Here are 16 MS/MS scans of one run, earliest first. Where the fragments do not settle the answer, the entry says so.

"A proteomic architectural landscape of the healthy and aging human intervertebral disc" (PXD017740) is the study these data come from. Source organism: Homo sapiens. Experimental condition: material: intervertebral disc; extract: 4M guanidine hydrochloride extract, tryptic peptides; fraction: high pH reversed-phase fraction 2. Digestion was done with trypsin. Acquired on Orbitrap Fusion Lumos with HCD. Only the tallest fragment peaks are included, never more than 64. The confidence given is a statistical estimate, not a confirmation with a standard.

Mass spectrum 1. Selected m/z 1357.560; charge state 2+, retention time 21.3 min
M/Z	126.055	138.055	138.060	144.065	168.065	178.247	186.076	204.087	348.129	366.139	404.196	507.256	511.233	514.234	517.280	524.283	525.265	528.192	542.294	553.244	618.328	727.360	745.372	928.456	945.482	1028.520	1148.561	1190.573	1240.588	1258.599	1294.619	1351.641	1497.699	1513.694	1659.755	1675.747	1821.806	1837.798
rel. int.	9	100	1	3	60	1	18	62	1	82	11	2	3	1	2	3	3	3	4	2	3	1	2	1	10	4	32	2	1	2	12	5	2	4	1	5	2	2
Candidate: GGN[+1768.6395]VTLPC[+57.0215]K 90%
PTMs: an N-glycan of composition HexNAc4Hex5Fuc1 on N3 and carbamidomethylation on C8; Calculated mass: 2713.1145 Da; Share of listed intensity explained: 92%; Measured neutral mass: 2713.105 Da; Order not shown by the fragments: G1-V4, P7-K9
What each peak is: {"138.055": "HexNAc fragment oxonium", "144.065": "HexNAc fragment oxonium", "168.065": "HexNAc-2H2O oxonium", "186.076": "HexNAc-H2O oxonium", "204.087": "HexNAc oxonium", "366.139": "HexHexNAc oxonium", "404.196": "y(3)", "517.280": "y(4)", "524.283": "b(6)-H2O", "525.265": "b(6)-NH3", "528.192": "Hex2HexNAc oxonium", "542.294": "b(6)", "618.328": "y(5)", "945.482": "Y0", "1148.561": "Y1", "1294.619": "Y1+Fuc", "1351.641": "Y2", "1497.699": "Y2+Fuc", "1513.694": "Y3", "1675.747": "Y4", "1837.798": "Y5"}

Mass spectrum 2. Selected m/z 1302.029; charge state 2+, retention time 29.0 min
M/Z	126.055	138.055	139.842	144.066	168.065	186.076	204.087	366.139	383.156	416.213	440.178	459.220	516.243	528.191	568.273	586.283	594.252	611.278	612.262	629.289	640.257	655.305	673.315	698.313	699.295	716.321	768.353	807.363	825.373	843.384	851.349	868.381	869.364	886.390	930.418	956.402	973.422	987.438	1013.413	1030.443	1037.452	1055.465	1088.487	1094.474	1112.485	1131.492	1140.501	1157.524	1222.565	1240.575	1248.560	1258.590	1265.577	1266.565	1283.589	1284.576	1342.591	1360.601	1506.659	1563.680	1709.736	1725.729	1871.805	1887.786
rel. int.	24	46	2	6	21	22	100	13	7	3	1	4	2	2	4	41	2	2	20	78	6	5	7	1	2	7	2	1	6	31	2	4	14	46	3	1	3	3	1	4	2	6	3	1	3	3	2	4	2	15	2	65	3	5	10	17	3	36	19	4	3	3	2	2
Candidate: TN[+1298.4760]ASSKHC[+57.0215]ENR isolated at M+1 90%
PTMs: an N-glycan of composition HexNAc4Hex3 on N2 and carbamidomethylation on C8; Calculated mass: 2601.0495 Da; Share of listed intensity explained: 45%; Measured neutral mass: 2602.043 Da (M+1 peak); Order not shown by the fragments: T1-N2, A3-S4, K6-C8, E9-R11
What each peak is: {"138.055": "HexNAc fragment oxonium", "144.066": "HexNAc fragment oxonium", "168.065": "HexNAc-2H2O oxonium", "186.076": "HexNAc-H2O oxonium", "204.087": "HexNAc oxonium", "366.139": "HexHexNAc oxonium", "528.191": "Hex2HexNAc oxonium", "825.373": "y(6)-H2O", "843.384": "y(6)", "868.381": "b(8)-H2O", "869.364": "b(8)-NH3", "886.390": "b(8)", "930.418": "y(7)", "1088.487": "y(9)", "1506.659": "Y1", "1709.736": "Y2", "1871.805": "Y3"}

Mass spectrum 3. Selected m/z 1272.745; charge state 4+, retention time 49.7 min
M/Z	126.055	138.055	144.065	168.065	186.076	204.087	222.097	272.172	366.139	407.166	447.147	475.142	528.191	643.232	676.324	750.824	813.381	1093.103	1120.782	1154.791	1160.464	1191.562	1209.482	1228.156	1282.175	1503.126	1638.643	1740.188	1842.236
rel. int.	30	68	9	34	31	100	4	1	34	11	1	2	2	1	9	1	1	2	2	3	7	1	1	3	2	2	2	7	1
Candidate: C[+57.0215]GPC[+57.0215]PAGFTGNGSHC[+57.0215]TDVNEC[+57.0215]NAHPC[+57.0215]FPR with an N-glycan of about 1810 Da, composition not settled, taking the precursor as the M+2 isotope peak 90%
Measured neutral mass: 5086.951 Da
What each peak is: {"138.055": "HexNAc fragment oxonium", "144.065": "HexNAc fragment oxonium", "168.065": "HexNAc-2H2O oxonium", "186.076": "HexNAc-H2O oxonium", "204.087": "HexNAc oxonium", "272.172": "y(2)", "366.139": "HexHexNAc oxonium", "447.147": "a(4)", "475.142": "b(4)", "528.191": "Hex2HexNAc oxonium", "643.232": "b(6)", "676.324": "y(5)", "750.824": "y(12)(2+)", "813.381": "y(6)", "1160.464": "Y1(3+)", "1228.156": "Y2(3+)", "1282.175": "Y3(3+)", "1638.643": "Y0(2+)", "1740.188": "Y1(2+)"}

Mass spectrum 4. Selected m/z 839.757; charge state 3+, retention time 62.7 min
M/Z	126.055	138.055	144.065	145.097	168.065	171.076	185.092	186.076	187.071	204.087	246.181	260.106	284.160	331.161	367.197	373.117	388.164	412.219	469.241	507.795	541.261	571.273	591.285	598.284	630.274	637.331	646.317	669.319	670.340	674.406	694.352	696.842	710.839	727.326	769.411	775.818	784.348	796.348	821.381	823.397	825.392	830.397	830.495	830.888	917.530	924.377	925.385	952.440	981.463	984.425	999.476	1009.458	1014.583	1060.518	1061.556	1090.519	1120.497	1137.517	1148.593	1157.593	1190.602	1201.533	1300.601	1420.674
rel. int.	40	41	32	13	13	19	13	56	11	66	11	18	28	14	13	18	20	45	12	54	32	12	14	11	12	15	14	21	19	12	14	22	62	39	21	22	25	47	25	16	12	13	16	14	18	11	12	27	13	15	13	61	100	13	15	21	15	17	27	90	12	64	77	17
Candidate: none found
Measured neutral mass: 2516.249 Da

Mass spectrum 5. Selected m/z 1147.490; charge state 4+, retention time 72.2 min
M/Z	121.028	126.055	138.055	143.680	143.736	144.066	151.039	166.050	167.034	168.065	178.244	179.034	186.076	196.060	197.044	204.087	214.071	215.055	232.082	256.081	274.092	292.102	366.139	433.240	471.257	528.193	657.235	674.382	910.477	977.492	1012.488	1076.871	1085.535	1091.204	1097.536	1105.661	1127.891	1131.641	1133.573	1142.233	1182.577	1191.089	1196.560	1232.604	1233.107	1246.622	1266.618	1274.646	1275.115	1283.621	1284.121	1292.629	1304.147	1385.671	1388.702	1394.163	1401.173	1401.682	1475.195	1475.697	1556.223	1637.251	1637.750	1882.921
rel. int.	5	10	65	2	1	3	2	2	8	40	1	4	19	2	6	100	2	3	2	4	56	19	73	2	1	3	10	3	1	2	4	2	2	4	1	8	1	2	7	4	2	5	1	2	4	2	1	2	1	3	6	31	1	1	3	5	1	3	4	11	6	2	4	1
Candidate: NN[+2204.7724]ATVHEQVGGPSLTSDLQAQSK isolated at M+1 90%
PTMs: an N-glycan of composition HexNAc4Hex5NeuAc2 on N2; Calculated mass: 4584.9343 Da; Share of listed intensity explained: 79%; Measured neutral mass: 4585.931 Da (M+1 peak); Order not shown by the fragments: N1-V9, G10-L14, T15-D17, L18-Q19, A20-K23
What each peak is: {"138.055": "HexNAc fragment oxonium", "144.066": "HexNAc fragment oxonium", "168.065": "HexNAc-2H2O oxonium", "186.076": "HexNAc-H2O oxonium", "204.087": "HexNAc oxonium", "274.092": "NeuAc-H2O oxonium", "292.102": "NeuAc oxonium", "366.139": "HexHexNAc oxonium", "433.240": "y(4)", "528.193": "Hex2HexNAc oxonium", "657.235": "HexHexNAcNeuAc oxonium", "674.382": "y(6)", "977.492": "y(9)", "1191.089": "Y0(2+)", "1292.629": "Y1(2+)", "1388.702": "y(14)", "1394.163": "Y2(2+)", "1475.195": "Y3(2+)", "1475.697": "Y3(2+) iso1", "1556.223": "Y4(2+)", "1637.251": "Y5(2+)", "1637.750": "Y5(2+) iso1"}

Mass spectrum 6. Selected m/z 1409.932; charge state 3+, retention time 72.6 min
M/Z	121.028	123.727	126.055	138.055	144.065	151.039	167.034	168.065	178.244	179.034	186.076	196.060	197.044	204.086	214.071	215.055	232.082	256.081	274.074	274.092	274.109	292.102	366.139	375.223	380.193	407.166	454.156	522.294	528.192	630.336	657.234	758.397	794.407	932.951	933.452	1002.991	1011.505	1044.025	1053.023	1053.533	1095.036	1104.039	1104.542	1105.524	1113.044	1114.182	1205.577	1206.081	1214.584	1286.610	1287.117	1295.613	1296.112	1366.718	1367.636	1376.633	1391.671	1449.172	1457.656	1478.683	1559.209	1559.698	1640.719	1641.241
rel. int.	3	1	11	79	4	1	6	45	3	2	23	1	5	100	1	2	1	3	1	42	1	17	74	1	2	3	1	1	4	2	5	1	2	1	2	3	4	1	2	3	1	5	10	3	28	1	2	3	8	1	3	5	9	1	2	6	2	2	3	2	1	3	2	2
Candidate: ELHHLQEQN[+2204.7724]VSNAFLDK isolated at M+1 90%
PTMs: an N-glycan of composition HexNAc4Hex5NeuAc2 on N9; Calculated mass: 4225.7691 Da; Share of listed intensity explained: 81%; Measured neutral mass: 4226.774 Da (M+1 peak); Order not shown by the fragments: E1-H3, H4-L5, E7-V10, S11-A13, L15-K17
What each peak is: {"138.055": "HexNAc fragment oxonium", "144.065": "HexNAc fragment oxonium", "168.065": "HexNAc-2H2O oxonium", "186.076": "HexNAc-H2O oxonium", "204.086": "HexNAc oxonium", "274.092": "NeuAc-H2O oxonium", "292.102": "NeuAc oxonium", "366.139": "HexHexNAc oxonium", "375.223": "y(3)", "380.193": "b(3)", "522.294": "y(4)", "528.192": "Hex2HexNAc oxonium", "630.336": "b(5)", "657.234": "HexHexNAcNeuAc oxonium", "758.397": "b(6)", "794.407": "y(7)", "1011.505": "Y0(2+)", "1113.044": "Y1(2+)", "1214.584": "Y2(2+)", "1295.613": "Y3(2+)", "1296.112": "Y3(2+) iso1", "1376.633": "Y4(2+)", "1457.656": "Y5(2+)"}

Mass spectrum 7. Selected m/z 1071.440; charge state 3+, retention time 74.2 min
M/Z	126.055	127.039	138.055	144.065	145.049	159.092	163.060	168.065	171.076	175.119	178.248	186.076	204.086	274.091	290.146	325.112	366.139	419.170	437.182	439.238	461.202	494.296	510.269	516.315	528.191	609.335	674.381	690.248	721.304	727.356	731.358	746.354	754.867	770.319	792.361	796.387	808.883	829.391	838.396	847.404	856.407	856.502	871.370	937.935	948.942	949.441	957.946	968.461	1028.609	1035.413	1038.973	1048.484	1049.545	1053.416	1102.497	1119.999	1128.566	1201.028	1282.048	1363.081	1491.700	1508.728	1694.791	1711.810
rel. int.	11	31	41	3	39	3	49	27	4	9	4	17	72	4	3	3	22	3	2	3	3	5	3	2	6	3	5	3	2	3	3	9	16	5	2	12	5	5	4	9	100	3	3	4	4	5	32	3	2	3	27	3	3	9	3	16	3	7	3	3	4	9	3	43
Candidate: YSWFHNGTLLDR carrying about 1703 Da of N-glycan of unsettled composition, taking the precursor as the M+1 isotope peak 90%
Measured neutral mass: 3211.298 Da
What each peak is: {"138.055": "HexNAc fragment oxonium", "144.065": "HexNAc fragment oxonium", "159.092": "imm. W", "168.065": "HexNAc-2H2O oxonium", "175.119": "y(1)", "186.076": "HexNAc-H2O oxonium", "204.086": "HexNAc oxonium", "290.146": "y(2)", "366.139": "HexHexNAc oxonium", "419.170": "b(3)-H2O", "437.182": "b(3)", "516.315": "y(4)", "528.191": "Hex2HexNAc oxonium", "674.381": "y(6)", "721.304": "b(5)", "754.867": "Y0(2+)", "856.407": "Y1(2+)", "957.946": "Y2(2+)", "1038.973": "Y3(2+)", "1119.999": "Y4(2+)", "1201.028": "Y5(2+)", "1508.728": "Y0", "1711.810": "Y1"}

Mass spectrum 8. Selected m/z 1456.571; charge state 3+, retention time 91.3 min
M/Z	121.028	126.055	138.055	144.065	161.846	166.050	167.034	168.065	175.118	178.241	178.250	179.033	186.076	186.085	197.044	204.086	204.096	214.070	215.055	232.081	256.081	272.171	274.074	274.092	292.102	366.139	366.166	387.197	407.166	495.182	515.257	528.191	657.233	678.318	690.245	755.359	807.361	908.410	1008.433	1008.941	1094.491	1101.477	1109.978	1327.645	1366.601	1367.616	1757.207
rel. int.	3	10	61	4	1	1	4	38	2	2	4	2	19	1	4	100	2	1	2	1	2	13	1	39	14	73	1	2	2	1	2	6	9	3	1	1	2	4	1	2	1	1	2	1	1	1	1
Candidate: VAYSNDSANWTEYQDPR carrying about 2352 Da of N-glycan of unsettled composition 90%
Measured neutral mass: 4366.691 Da
What each peak is: {"138.055": "HexNAc fragment oxonium", "144.065": "HexNAc fragment oxonium", "168.065": "HexNAc-2H2O oxonium", "175.118": "y(1)", "186.076": "HexNAc-H2O oxonium", "186.085": "int AN", "204.086": "HexNAc oxonium", "272.171": "y(2)", "274.092": "NeuAc-H2O oxonium", "292.102": "NeuAc oxonium", "366.139": "HexHexNAc oxonium", "387.197": "y(3)", "515.257": "y(4)", "528.191": "Hex2HexNAc oxonium", "657.233": "HexHexNAcNeuAc oxonium", "678.318": "y(5)", "807.361": "y(6)", "908.410": "y(7)", "1008.433": "Y0(2+)", "1008.941": "Y0(2+) iso1", "1094.491": "y(8)", "1109.978": "Y1(2+)", "1366.601": "y(11)", "1367.616": "y(11) iso1"}

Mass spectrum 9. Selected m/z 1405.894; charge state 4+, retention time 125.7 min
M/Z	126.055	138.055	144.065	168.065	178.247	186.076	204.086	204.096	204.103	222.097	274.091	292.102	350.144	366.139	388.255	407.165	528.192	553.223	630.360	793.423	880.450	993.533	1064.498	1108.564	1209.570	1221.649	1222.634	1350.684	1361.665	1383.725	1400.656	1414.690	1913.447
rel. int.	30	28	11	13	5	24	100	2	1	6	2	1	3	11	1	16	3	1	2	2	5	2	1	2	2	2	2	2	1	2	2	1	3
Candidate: not identified
Measured neutral mass: 5619.547 Da

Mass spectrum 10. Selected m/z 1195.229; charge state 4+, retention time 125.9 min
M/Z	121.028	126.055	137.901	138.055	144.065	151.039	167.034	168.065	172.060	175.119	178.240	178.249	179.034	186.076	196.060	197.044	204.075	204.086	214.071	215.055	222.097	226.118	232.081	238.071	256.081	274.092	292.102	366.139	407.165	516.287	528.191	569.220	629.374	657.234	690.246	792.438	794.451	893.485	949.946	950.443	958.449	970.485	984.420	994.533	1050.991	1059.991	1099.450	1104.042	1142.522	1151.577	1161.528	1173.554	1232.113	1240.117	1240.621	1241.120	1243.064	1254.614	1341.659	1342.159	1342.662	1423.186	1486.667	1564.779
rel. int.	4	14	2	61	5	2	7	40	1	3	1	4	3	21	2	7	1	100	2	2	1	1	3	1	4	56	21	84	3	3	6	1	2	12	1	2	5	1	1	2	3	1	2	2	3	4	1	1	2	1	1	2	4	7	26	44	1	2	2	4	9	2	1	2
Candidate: QDQC[+57.0215]IYN[+2861.0001]TTYLNVQR isolated at M+1 90%
PTMs: carbamidomethylation on C4 and an N-glycan of composition HexNAc5Hex6NeuAc3 on N7; Calculated mass: 4775.8895 Da; Share of listed intensity explained: 69%; Measured neutral mass: 4776.887 Da (M+1 peak); Order not shown by the fragments: Q1-N7, N12-Q14
What each peak is: {"138.055": "HexNAc fragment oxonium", "144.065": "HexNAc fragment oxonium", "168.065": "HexNAc-2H2O oxonium", "175.119": "y(1)", "186.076": "HexNAc-H2O oxonium", "204.086": "HexNAc oxonium", "274.092": "NeuAc-H2O oxonium", "292.102": "NeuAc oxonium", "366.139": "HexHexNAc oxonium", "516.287": "y(4)", "528.191": "Hex2HexNAc oxonium", "629.374": "y(5)", "657.234": "HexHexNAcNeuAc oxonium", "792.438": "y(6)", "893.485": "y(7)", "958.449": "Y0(2+)", "994.533": "y(8)", "1059.991": "Y1(2+)", "1161.528": "Y2(2+)", "1254.614": "y(10)-NH3"}

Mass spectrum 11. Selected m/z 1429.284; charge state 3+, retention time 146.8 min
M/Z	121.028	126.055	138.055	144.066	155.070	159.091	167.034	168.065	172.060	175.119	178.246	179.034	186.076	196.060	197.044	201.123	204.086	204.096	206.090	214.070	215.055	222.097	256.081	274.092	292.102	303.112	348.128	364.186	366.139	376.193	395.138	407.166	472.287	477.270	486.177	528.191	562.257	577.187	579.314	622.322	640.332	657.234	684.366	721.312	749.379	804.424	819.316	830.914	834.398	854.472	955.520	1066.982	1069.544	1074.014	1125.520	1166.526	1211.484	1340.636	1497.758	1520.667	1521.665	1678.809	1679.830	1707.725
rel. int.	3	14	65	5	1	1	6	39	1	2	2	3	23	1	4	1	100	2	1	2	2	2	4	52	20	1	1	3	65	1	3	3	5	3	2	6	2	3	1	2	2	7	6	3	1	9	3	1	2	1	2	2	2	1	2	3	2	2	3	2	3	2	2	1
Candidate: unidentified
Measured neutral mass: 4284.830 Da

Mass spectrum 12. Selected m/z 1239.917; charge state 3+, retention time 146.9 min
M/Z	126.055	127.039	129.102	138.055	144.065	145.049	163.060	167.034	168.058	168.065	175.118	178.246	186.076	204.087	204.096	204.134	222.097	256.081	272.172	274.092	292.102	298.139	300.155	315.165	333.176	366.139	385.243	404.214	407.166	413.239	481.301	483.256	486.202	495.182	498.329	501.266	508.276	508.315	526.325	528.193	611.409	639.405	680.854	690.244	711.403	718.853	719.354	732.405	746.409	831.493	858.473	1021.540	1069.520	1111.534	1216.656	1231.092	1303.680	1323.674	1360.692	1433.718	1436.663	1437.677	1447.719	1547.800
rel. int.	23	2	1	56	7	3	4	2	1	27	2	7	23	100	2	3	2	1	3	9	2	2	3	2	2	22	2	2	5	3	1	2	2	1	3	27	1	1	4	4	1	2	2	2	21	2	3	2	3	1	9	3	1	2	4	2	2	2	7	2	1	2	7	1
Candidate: no peptide assigned
Measured neutral mass: 3716.729 Da

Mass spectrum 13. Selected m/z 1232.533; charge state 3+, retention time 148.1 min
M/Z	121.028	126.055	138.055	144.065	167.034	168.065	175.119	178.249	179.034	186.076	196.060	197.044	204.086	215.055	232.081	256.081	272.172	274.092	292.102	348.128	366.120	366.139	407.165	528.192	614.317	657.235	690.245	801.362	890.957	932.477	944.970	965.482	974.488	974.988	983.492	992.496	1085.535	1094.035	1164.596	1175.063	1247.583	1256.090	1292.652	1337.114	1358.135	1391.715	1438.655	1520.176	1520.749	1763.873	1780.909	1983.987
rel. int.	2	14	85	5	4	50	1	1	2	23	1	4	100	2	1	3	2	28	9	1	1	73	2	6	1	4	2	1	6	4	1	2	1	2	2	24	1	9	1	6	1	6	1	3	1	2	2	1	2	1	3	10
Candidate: DLQSLEDILHQVEN[+1913.6770]K isolated at M+1 90%
PTMs: an N-glycan of composition HexNAc4Hex5NeuAc1 on N14; Calculated mass: 3693.5773 Da; Share of listed intensity explained: 88%; Measured neutral mass: 3694.577 Da (M+1 peak); Order not shown by the fragments: D1-D7, I8-H10, N14-K15
What each peak is: {"138.055": "HexNAc fragment oxonium", "144.065": "HexNAc fragment oxonium", "168.065": "HexNAc-2H2O oxonium", "186.076": "HexNAc-H2O oxonium", "204.086": "HexNAc oxonium", "274.092": "NeuAc-H2O oxonium", "292.102": "NeuAc oxonium", "366.139": "HexHexNAc oxonium", "528.192": "Hex2HexNAc oxonium", "657.235": "HexHexNAcNeuAc oxonium", "801.362": "b(7)", "890.957": "Y0(2+)", "992.496": "Y1(2+)", "1094.035": "Y2(2+)", "1164.596": "b(10)", "1175.063": "Y3(2+)", "1256.090": "Y4(2+)", "1292.652": "b(11)", "1337.114": "Y5(2+)", "1391.715": "b(12)", "1520.749": "b(13)", "1780.909": "Y0", "1983.987": "Y1"}

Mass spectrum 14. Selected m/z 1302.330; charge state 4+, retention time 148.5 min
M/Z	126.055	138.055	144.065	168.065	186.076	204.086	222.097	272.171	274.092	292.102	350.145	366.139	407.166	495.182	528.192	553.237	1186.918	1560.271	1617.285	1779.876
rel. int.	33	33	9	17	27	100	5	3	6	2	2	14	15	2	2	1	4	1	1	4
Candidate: no reliable match
Measured neutral mass: 5205.291 Da

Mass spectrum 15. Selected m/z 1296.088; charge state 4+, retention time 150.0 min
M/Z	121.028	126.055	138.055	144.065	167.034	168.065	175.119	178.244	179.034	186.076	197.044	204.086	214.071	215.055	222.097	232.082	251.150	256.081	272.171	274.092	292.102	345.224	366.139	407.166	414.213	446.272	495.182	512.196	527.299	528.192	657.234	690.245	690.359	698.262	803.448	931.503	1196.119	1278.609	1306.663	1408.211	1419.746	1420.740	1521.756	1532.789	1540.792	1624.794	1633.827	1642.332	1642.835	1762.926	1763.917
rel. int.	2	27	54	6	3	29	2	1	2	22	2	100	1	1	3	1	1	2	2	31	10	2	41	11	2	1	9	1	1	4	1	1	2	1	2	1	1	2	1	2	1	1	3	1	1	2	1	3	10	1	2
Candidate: IHYLYLQNNFITELPVESFQN[+2100.7615]ATGLR 90%
PTMs: an N-glycan of composition HexNAc5Hex4Fuc1NeuAc1 on N21; Calculated mass: 5180.3382 Da; Share of listed intensity explained: 81%; Measured neutral mass: 5180.323 Da; Order not shown by the fragments: I1-H2, N8-F10, T12-L14, P15-A22, G24-L25
What each peak is: {"138.055": "HexNAc fragment oxonium", "144.065": "HexNAc fragment oxonium", "168.065": "HexNAc-2H2O oxonium", "175.119": "y(1)", "186.076": "HexNAc-H2O oxonium", "204.086": "HexNAc oxonium", "251.150": "b(2)", "274.092": "NeuAc-H2O oxonium", "292.102": "NeuAc oxonium", "345.224": "y(3)", "366.139": "HexHexNAc oxonium", "414.213": "b(3)", "446.272": "y(4)", "512.196": "HexHexNAcFuc oxonium", "527.299": "b(4)", "528.192": "Hex2HexNAc oxonium", "657.234": "HexHexNAcNeuAc oxonium", "690.359": "b(5)", "803.448": "b(6)", "931.503": "b(7)", "1196.119": "y(21)(2+)", "1306.663": "b(10)", "1419.746": "b(11)", "1420.740": "b(11) iso1", "1540.792": "Y0(2+)", "1642.332": "Y1(2+)", "1642.835": "Y1(2+) iso1", "1762.926": "b(14)", "1763.917": "b(14) iso1"}

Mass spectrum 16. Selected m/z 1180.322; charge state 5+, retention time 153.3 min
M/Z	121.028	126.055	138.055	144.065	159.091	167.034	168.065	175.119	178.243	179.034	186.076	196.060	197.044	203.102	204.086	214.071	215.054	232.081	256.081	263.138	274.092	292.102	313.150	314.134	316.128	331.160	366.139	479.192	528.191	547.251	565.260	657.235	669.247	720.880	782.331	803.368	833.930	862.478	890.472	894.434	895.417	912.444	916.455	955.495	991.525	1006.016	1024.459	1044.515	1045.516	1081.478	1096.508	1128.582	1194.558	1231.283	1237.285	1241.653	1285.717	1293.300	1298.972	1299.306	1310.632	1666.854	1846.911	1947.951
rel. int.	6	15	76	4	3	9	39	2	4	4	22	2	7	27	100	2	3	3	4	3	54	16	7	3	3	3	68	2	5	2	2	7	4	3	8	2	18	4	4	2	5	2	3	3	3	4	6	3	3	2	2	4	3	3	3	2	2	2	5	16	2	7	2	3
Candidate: ADTHDEILEGLNFN[+2204.7724]LTEIPEAQIHEGFQELLR isolated at M+1 90%
PTMs: an N-glycan of composition HexNAc4Hex5NeuAc2 on N14; Calculated mass: 5895.5890 Da; Share of listed intensity explained: 77%; Measured neutral mass: 5896.574 Da (M+1 peak); Order not shown by the fragments: A1-E6, N12-E17, P19-E20, A21-Q22, G26-L31
What each peak is: {"138.055": "HexNAc fragment oxonium", "144.065": "HexNAc fragment oxonium", "168.065": "HexNAc-2H2O oxonium", "175.119": "y(1)", "186.076": "HexNAc-H2O oxonium", "204.086": "HexNAc oxonium", "274.092": "NeuAc-H2O oxonium", "292.102": "NeuAc oxonium", "366.139": "HexHexNAc oxonium", "528.191": "Hex2HexNAc oxonium", "657.235": "HexHexNAcNeuAc oxonium", "669.247": "b(6)", "720.880": "y(12)(2+)", "782.331": "b(7)", "833.930": "y(14)(2+)", "862.478": "y(7)", "890.472": "y(15)(2+)", "895.417": "b(8)", "991.525": "y(8)", "1024.459": "b(9)", "1081.478": "b(10)", "1128.582": "y(9)", "1194.558": "b(11)", "1231.283": "Y0(3+)", "1241.653": "y(10)", "1298.972": "Y1(3+)", "1299.306": "Y1(3+) iso1", "1666.854": "y(14)", "1947.951": "Y1(2+)"}